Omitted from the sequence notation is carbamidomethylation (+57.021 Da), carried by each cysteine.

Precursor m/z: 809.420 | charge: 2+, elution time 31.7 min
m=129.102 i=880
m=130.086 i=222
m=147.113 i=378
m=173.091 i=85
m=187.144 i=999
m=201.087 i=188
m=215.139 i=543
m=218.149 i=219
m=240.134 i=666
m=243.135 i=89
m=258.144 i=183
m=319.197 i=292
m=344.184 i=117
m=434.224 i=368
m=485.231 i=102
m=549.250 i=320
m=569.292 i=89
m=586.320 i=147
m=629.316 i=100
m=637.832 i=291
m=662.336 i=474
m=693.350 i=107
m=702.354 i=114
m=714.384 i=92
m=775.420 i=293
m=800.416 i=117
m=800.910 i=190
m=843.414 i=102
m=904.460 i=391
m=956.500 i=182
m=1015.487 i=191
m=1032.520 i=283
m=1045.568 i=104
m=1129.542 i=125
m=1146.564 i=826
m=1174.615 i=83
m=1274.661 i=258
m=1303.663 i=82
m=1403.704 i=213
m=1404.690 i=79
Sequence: TLEKNQEILDDTAK, probability 99%
Modified residues: none
Elemental formula: C68H116N18O27
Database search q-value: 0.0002
From protein: Transport and Golgi organization protein 1 homolog (MIA3, Q5JRA6)
Neutral mass: 1616.825 Da
Order not shown by the fragments: T1-L2
Identified fragments:
m/z 187.144: a2
m/z 129.102: y1-H2O
m/z 1146.564: y10
m/z 240.134: internal EK-H2O
m/z 215.139: b2
m/z 662.336: y6
m/z 904.460: y8
m/z 147.113: y1
m/z 434.224: y4
m/z 549.250: y5
m/z 775.420: y7
m/z 319.197: y3
m/z 637.832: y11^2
m/z 1032.520: y9
m/z 1274.661: y11
m/z 130.086: y1-NH3
m/z 218.149: y2
m/z 1403.704: y12
m/z 1015.487: y9-NH3
m/z 800.910: p-NH3^2
m/z 258.144: internal EK
m/z 956.500: b8
m/z 586.320: b5
m/z 1129.542: y10-NH3
m/z 344.184: b3
m/z 800.416: p-H2O^2
m/z 702.354: y12^2
m/z 693.350: y12-H2O^2
m/z 843.414: b7
m/z 629.316: y11-NH3^2
m/z 714.384: b6
m/z 243.135: internal LE
m/z 569.292: b5-NH3
m/z 173.091: internal TA

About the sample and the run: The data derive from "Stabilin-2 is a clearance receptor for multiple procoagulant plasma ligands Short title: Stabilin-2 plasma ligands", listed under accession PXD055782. Biological source: Homo sapiens. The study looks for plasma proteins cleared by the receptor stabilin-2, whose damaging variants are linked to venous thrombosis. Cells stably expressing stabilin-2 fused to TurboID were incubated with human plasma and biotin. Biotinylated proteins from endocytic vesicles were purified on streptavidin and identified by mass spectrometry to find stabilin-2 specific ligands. Sample details: material: cultured cells incubated with human plasma; treatment: human plasma and biotin (TurboID proximity labeling); extract: streptavidin pull-down of biotinylated proteins. Cleavage enzyme: trypsin. MS/MS on Q Exactive, fragmentation by HCD.